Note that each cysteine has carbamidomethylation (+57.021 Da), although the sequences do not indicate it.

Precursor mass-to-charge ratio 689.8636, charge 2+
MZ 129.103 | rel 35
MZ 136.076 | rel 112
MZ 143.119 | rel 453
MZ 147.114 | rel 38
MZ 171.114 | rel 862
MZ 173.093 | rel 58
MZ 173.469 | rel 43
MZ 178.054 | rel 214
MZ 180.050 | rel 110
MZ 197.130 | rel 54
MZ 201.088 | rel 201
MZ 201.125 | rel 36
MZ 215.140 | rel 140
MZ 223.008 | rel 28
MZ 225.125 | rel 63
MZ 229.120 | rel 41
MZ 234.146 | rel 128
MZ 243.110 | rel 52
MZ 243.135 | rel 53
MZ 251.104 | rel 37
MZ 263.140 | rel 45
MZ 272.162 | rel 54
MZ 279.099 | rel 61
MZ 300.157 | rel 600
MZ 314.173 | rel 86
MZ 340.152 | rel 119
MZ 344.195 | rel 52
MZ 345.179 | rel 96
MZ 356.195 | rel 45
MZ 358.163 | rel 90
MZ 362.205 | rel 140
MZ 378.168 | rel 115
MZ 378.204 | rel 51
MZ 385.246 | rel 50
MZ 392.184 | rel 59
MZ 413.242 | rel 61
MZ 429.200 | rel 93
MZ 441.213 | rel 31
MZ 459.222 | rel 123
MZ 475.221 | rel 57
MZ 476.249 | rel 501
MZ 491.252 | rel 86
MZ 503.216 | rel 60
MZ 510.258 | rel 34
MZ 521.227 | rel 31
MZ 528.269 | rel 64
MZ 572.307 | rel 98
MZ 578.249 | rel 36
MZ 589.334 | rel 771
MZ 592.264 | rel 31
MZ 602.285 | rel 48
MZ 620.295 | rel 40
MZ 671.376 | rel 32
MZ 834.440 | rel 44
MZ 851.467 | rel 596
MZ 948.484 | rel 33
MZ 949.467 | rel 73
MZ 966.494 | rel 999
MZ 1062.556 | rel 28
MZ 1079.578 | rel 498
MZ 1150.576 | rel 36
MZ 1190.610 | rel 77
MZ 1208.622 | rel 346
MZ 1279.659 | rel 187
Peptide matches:
1) VAELDYVLNQSK: 99%
Modified residues: none; Formula: C61H99N15O21; Theoretical neutral mass: 1377.7140 Da; Bond coverage: 10 of 11; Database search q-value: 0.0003; From protein: SPFH domain / Band 7 family protein (KsCSTR_06140, Q1PZW5); Location: 211-222; Observed mass: 1377.713 Da; Stretches of unproven order: Y6-V7
Peak assignments: y8 at 966.49 | b2 at 171.11 | y5 at 589.33 | b3 at 300.16 | y7 at 851.47 | y4 at 476.25 | y9 at 1079.58 | a2 at 143.12 | y10 at 1208.62 | AE internal at 201.09 | y11 at 1279.66 | EL-28 internal at 215.14 | y3 at 362.21 | y2 at 234.15 | y4-17 at 459.22 | ELD-18 internal at 340.15 | DYV internal at 378.17 | Imm-Y at 136.08 | y5-17 at 572.31 | y3-17 at 345.18 | AELD internal at 429.20 | ELD internal at 358.16 | AEL internal at 314.17 | LDYV internal at 491.25 | y10-18 at 1190.61 | y8-17 at 949.47 | b5 at 528.27 | EL-18 internal at 225.13 | DY internal at 279.10 | b4 at 413.24 | LDY internal at 392.18 | AE-28 internal at 173.09 | a3 at 272.16 | EL internal at 243.14 | NQ internal at 243.11 | y3-18 at 344.20 | a4 at 385.25 | LNQ internal at 356.20 | YV internal at 263.14 | y7-17 at 834.44 | LD internal at 229.12 | y1 at 147.11 | DY-28 internal at 251.10 | LD-28 internal at 201.13 | y1-18 at 129.10 | b5-18 at 510.26 | y8-18 at 948.48 | y6-17 at 671.38 | ELDY internal at 521.23 | y9-17 at 1062.56

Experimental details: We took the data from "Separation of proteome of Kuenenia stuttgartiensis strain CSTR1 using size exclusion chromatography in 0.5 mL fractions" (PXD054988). In terms of species, the sample is from Candidatus Kuenenia stuttgartensis. Sample conditions: run type: fraction series; strain: CSTR1; material: cell extract; extract: size exclusion fraction F3 (0.5 mL); fraction: F3. Digest: trypsin. Acquisition: HCD on Orbitrap Fusion.